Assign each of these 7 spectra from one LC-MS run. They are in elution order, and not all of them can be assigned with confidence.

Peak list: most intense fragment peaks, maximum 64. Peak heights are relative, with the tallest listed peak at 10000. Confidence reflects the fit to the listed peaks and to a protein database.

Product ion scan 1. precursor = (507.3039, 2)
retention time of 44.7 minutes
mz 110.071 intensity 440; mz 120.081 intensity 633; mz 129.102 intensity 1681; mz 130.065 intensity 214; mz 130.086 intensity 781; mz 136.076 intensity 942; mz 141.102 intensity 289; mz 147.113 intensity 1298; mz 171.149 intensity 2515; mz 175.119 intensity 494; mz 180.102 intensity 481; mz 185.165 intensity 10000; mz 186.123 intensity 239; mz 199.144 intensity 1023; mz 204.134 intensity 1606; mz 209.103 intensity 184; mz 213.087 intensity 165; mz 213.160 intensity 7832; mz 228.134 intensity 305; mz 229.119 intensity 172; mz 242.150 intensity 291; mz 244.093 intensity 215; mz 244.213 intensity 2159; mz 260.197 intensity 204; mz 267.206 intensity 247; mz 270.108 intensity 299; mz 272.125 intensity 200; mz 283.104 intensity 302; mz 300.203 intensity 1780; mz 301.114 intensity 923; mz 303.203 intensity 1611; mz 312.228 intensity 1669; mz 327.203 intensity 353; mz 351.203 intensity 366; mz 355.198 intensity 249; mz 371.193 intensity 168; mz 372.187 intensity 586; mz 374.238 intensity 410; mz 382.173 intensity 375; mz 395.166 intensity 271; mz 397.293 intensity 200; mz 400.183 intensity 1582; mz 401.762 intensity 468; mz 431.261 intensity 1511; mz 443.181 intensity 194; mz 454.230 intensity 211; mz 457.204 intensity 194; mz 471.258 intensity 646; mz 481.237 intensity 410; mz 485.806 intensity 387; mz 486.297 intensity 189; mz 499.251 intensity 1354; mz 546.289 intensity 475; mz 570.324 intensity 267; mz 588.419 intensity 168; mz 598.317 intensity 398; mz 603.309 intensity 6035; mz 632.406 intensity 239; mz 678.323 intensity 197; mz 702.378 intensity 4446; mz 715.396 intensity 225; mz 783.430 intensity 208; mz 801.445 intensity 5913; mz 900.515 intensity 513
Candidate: IVVVGDGAVGK (confidence 70%); or LVVVGDGAVGK (confidence 30%)
The sequence fits with Ile and with Leu.
Explained peaks for the leading candidate:
mz,ion
129.102,y1-H2O
130.086,y1-NH3
147.113,y1
171.149,internal VV-CO
185.165,a2
186.123,y2-H2O
199.144,internal VV
204.134,y2
213.160,b2
228.134,internal GAV
244.093,internal DGA
272.125,internal VGD
301.114,internal GDGA
303.203,y3
312.228,b3
371.193,internal VVGD
374.238,y4
431.261,y5
546.289,y6
603.309,y7
702.378,y8
783.430,y9-H2O
801.445,y9
900.515,y10

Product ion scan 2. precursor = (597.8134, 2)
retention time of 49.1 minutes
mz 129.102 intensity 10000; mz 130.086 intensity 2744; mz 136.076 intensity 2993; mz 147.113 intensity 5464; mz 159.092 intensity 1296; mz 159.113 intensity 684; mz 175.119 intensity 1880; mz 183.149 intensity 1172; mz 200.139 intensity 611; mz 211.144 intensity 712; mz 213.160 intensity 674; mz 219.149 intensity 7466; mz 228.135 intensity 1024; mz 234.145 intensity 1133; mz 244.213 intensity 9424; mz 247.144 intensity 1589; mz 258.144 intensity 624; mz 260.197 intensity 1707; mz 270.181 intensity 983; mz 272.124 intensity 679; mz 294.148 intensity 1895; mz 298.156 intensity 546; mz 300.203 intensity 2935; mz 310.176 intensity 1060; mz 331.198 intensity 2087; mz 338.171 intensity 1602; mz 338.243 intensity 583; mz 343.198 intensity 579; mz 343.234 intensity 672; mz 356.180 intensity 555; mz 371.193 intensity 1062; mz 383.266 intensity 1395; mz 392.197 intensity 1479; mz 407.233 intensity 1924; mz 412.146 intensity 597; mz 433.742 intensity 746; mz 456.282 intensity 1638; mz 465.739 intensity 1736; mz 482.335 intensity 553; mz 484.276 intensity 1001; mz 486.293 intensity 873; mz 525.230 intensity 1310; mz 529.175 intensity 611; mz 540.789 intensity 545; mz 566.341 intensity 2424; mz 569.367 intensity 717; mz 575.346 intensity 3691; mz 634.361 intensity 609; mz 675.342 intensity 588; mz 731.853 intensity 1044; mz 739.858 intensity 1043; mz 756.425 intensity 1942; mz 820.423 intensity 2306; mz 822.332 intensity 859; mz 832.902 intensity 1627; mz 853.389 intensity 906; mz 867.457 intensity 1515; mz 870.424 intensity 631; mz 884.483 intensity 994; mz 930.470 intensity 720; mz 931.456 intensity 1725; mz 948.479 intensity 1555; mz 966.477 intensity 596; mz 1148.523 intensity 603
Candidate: FVQGENILM[Oxidation]K (confidence 99%)
Molecular formula: C53H87N13O16S
Explained peaks:
mz,ion
129.102,y1-H2O
130.086,y1-NH3
147.113,y1
219.149,a2
247.144,b2
294.148,y2
343.234,y3-CH4SO
407.233,y3
465.739,y8-H2O++
634.361,y5
756.425,y7-CH4SO
820.423,y7
884.483,y8-CH4SO
930.470,y8-H2O
931.456,y8-NH3
948.479,y8

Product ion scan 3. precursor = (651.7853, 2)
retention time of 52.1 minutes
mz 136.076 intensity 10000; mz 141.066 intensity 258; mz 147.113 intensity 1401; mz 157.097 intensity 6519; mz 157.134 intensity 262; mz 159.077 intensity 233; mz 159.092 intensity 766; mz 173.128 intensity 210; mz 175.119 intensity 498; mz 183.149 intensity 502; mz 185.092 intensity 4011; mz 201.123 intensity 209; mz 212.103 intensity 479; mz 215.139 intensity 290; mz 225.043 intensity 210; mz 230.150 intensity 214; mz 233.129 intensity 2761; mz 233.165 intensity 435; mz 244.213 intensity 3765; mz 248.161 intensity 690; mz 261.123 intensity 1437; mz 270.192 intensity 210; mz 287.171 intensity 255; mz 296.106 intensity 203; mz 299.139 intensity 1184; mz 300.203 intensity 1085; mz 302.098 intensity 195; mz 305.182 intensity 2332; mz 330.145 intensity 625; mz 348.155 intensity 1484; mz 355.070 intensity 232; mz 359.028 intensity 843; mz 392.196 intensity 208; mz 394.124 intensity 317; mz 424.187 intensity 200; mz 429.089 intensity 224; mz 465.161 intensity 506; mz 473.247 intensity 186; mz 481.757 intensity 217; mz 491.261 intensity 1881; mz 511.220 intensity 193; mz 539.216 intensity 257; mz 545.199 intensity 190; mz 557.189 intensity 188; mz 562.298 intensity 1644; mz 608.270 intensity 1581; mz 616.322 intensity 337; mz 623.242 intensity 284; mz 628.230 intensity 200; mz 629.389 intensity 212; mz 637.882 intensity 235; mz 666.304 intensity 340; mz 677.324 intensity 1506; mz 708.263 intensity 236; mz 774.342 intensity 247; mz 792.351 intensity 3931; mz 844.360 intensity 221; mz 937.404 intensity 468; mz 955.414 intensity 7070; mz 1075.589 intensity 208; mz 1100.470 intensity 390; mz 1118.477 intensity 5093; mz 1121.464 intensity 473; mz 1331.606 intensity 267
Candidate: SPYYDDAWGTK (confidence 99%)
Molecular formula: C60H79N13O20
Explained peaks:
mz,ion
136.076,imm Y
141.066,internal GT-H2O
147.113,y1
157.097,a2
159.077,internal GT
159.092,imm W
185.092,b2
230.150,y2-H2O
233.129,internal PY-CO
248.161,y2
261.123,internal PY
287.171,y3-H2O
302.098,internal DDA
305.182,y3
330.145,b3-H2O
348.155,b3
394.124,internal YDD
424.187,internal PYY
465.161,internal YDDA
473.247,y4-H2O
491.261,y4
511.220,b4
539.216,internal PYYD
557.189,internal YYDD
562.298,y5
608.270,y10++
677.324,y6
774.342,y7-H2O
792.351,y7
937.404,y8-H2O
955.414,y8
1100.470,y9-H2O
1118.477,y9

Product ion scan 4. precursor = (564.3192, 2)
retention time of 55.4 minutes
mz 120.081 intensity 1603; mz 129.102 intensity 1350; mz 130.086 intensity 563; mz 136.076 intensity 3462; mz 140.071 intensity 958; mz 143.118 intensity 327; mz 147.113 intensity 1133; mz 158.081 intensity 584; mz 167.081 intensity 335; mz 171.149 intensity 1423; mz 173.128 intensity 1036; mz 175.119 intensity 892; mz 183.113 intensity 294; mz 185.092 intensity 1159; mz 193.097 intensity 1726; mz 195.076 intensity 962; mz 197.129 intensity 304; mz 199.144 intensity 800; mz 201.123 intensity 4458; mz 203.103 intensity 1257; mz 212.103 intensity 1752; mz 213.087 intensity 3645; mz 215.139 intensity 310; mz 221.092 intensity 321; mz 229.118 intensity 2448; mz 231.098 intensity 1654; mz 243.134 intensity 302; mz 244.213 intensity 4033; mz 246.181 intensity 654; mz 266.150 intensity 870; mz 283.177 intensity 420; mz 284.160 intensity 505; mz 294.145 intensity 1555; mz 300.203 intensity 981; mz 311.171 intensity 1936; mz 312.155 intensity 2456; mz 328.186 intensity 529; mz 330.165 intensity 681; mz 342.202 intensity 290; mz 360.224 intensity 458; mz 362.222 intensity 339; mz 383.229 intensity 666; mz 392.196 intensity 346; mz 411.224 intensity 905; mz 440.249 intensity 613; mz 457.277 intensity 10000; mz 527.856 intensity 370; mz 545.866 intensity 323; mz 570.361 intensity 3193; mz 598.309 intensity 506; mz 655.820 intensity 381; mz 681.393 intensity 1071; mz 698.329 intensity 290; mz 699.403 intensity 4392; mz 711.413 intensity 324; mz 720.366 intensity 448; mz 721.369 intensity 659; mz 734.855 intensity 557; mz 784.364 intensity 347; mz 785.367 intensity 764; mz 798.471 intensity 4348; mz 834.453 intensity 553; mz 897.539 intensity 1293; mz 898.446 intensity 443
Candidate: ETVVEIPNVK (confidence 99%)
Molecular formula: C50H86N12O17
Explained peaks:
mz,ion
129.102,y1-H2O
130.086,y1-NH3
147.113,y1
171.149,internal VV-CO
173.128,internal TV-CO
183.113,internal TV-H2O
199.144,internal VV
201.123,internal TV
203.103,a2
212.103,internal PN
213.087,b2-H2O
215.139,internal EI-CO
229.118,internal VE
231.098,b2
243.134,internal EI
246.181,y2
311.171,internal PNV
312.155,b3-H2O
328.186,internal VVE
330.165,b3
342.202,internal VEI
360.224,y3
411.224,b4-H2O
440.249,y4-NH3
457.277,y4
570.361,y5
681.393,y6-H2O
699.403,y6
798.471,y7
897.539,y8

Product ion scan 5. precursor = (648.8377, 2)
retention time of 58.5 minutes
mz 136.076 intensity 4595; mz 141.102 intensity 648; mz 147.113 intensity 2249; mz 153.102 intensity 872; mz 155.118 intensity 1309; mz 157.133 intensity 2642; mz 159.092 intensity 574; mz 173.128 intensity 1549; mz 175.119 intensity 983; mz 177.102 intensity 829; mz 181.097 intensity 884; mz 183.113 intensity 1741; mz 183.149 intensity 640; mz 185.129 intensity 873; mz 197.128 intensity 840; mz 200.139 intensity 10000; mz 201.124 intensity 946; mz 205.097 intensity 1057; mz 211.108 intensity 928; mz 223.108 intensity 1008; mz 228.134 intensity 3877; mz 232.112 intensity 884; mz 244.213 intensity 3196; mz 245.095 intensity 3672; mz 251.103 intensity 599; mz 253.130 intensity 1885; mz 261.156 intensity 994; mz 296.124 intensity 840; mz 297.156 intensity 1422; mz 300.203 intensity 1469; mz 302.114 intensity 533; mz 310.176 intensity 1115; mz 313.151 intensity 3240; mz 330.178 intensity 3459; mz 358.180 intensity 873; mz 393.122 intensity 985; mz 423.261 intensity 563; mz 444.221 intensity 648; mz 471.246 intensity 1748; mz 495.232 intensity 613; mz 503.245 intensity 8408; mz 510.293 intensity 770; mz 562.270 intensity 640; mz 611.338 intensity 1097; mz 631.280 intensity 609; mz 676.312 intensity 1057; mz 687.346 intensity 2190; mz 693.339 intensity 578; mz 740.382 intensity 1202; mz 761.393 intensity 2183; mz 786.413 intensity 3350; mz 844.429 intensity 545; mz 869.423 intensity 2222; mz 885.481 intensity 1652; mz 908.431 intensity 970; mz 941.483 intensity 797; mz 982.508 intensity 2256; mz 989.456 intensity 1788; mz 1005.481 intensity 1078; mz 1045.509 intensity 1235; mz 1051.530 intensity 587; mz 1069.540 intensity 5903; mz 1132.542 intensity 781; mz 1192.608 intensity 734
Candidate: NLSLEETSLYK (confidence 99%)
Molecular formula: C57H93N13O21
Explained peaks:
mz,ion
136.076,imm Y
147.113,y1
200.139,a2
211.108,b2-NH3
228.134,b2
297.156,b3-H2O
310.176,y2
423.261,y3
510.293,y4
611.338,y5
740.382,y6
869.423,y7
982.508,y8
1051.530,y9-H2O
1069.540,y9
1132.542,b10-H2O

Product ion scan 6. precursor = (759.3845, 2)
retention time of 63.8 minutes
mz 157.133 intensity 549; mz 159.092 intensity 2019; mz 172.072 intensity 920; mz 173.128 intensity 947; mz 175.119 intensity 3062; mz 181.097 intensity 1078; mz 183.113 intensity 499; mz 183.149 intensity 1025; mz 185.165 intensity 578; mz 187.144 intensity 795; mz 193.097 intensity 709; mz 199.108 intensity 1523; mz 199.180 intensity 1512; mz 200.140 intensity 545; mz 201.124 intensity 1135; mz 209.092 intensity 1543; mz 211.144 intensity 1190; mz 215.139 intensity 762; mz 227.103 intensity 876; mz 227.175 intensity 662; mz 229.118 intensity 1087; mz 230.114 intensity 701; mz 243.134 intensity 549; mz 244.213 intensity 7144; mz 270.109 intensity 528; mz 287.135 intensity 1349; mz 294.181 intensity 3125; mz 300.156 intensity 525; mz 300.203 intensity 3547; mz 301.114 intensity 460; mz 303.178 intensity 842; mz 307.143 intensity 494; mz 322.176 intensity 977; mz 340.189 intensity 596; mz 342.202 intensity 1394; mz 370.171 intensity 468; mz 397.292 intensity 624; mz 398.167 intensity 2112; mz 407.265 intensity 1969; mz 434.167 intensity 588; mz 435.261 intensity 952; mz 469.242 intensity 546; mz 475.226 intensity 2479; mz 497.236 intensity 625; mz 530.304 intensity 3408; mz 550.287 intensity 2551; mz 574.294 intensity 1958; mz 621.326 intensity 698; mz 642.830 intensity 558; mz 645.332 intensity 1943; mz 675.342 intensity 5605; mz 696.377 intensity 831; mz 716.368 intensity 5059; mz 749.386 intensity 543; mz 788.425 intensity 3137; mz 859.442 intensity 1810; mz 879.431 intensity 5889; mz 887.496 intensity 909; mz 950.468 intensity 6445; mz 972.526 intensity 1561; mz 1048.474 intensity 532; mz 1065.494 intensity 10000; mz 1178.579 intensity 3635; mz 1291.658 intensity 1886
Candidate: EPLLDAYADNIQR (confidence 99%)
Molecular formula: C66H104N18O23
Explained peaks:
mz,ion
175.119,y1
183.149,internal PL-CO
199.108,a2
199.180,internal LL-CO
201.124,internal LD-CO
209.092,b2-H2O
211.144,internal PL
227.103,b2
227.175,internal LL
229.118,internal LD
300.156,internal LDA
301.114,internal ADN
303.178,y2
322.176,b3-H2O
340.189,b3
342.202,internal LLD
435.261,b4-H2O
530.304,y4
550.287,b5-H2O
621.326,b6-H2O
645.332,y5
716.368,y6
879.431,y7
950.468,y8
1048.474,y9-NH3
1065.494,y9
1178.579,y10
1291.658,y11

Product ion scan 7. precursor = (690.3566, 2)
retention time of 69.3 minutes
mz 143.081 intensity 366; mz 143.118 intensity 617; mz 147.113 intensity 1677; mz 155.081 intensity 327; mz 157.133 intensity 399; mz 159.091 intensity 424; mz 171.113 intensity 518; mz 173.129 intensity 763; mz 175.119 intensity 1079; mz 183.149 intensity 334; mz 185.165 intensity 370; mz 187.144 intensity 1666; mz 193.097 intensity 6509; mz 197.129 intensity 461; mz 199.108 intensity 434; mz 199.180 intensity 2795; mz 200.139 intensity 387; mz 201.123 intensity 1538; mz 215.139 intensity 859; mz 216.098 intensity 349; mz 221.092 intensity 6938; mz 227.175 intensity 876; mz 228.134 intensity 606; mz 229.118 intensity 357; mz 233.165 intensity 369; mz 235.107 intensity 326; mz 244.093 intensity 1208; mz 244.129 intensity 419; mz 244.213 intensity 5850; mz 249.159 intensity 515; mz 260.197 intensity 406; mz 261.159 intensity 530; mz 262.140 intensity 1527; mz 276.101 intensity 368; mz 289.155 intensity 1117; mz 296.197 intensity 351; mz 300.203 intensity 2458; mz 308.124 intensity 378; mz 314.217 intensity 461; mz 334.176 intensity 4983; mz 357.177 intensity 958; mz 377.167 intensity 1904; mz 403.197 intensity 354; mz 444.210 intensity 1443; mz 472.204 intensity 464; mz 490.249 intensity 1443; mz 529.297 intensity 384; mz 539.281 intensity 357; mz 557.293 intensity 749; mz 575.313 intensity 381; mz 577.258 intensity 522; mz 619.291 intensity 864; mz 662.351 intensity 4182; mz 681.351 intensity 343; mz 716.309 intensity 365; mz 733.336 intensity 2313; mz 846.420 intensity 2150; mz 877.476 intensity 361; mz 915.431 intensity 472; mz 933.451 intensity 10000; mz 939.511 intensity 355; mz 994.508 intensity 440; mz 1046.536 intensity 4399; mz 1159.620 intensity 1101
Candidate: GYLISLNEIDDK (confidence 99%)
Molecular formula: C61H98N14O22
Explained peaks:
mz,ion
147.113,y1
173.129,internal IS-CO
193.097,a2
199.180,internal LI-CO
200.139,internal LN-CO
201.123,internal IS
216.098,internal NE-CO
221.092,b2
227.175,internal LI
228.134,internal LN
229.118,internal ID
244.093,internal NE
244.129,y2-H2O
262.140,y2
334.176,b3
357.177,internal LNE
377.167,y3
444.210,internal SLNE
472.204,internal NEID
490.249,y4
619.291,y5
681.351,parent-H2O++
716.309,y6-NH3
733.336,y6
846.420,y7
933.451,y8
1046.536,y9
1159.620,y10

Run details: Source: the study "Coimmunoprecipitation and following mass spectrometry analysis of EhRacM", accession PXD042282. The material is from Entamoeba histolytica HM-1:IMSS. Sample conditions: strain: HM-1:IMSS; material: trophozoites; genotype: empty vector (pEhEx-HA mock); treatment: DSP crosslinking; medium: BIS medium; extract: anti-HA co-immunoprecipitation eluate. Protease: trypsin. Acquisition was done on Orbitrap Fusion Lumos.